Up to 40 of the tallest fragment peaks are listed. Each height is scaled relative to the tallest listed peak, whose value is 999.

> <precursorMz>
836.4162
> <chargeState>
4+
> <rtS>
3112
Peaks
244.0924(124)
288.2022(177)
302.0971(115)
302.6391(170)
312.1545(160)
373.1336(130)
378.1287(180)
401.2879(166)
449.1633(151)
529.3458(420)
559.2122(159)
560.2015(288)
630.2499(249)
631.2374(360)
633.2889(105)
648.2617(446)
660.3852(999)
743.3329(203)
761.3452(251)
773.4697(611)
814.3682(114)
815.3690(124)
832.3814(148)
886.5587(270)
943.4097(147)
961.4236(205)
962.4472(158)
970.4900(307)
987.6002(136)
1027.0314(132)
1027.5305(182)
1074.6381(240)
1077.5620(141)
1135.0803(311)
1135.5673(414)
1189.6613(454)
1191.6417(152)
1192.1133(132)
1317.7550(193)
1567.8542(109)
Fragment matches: y2 +LR 288.20; y3 +L 401.29; y4 +Q 529.35; y5 +M 660.39; y6 +I 773.47; y7 +L 886.56; y8 +T 987.60; y9 +S 1074.64; y10 +D 1189.66; y11 +K 1317.76; y13 +SY 1567.85; y16 2+ +NEE 970.49; y17 2+ +L 1027.03; y18 2+ +T 1077.56; y19 2+ +D 1135.08; b6 648.26; b7 +I 761.35; b8 +A 832.38; b9 +E 961.42; b5-H2O 559.21; b5-NH3 560.20; b6-H2O 630.25; b6-NH3 631.24; b7-H2O 743.33; b8-H2O 814.37; b9-H2O 943.41; internal NE 244.09; internal DDA 302.10; internal NEE 373.13; internal FDD 378.13; internal AFDD 449.16; y17 2+ isotope 1027.53
ID: QAFDDAIAELDTLNEESYKDSTLIMQLLR, confident, 99%
Modifications: none
Elemental formula: C145H232N36O52S
Calculated mass: 3341.6337 Da
Intensity explained: 85%
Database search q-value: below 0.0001
From protein: 14-3-3 protein epsilon (EmuJ_000231300, A0A087W1V5)
Species: Echinococcus multilocularis

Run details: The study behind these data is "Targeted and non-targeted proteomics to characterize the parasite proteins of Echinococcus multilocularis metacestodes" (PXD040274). Sample source (organism): Echinococcus multilocularis. Enzyme: trypsin. Tandem mass spectra were obtained by HCD.